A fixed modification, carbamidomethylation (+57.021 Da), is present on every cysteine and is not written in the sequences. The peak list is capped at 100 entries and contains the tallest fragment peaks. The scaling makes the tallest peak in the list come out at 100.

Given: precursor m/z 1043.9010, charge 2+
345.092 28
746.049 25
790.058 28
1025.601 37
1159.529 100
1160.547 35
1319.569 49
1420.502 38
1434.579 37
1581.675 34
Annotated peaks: {"1159.529": "y10", "1319.569": "y11", "1434.579": "y12", "1581.675": "y13"}
Peptide: CANCFDCPGCMHTLSTR - 90%
Molecular formula: C81H127N27O28S5
Backbone bonds with an ion: 4 of 16
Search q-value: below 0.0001
From protein: Dynactin subunit 4 (DCTN4, Q9UJW0)
Protein positions: 70-86
Organism: Homo sapiens

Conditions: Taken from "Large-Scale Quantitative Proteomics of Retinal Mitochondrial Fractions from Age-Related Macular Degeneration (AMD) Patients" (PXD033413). The sample was prepared from Homo sapiens. Sample details: material: retinal pigment epithelium, organelle-enriched fraction; clinical group: early AMD (Minnesota Grading System stage 2). Digestion protease: trypsin. Mass spectrometer used: Orbitrap Fusion Lumos.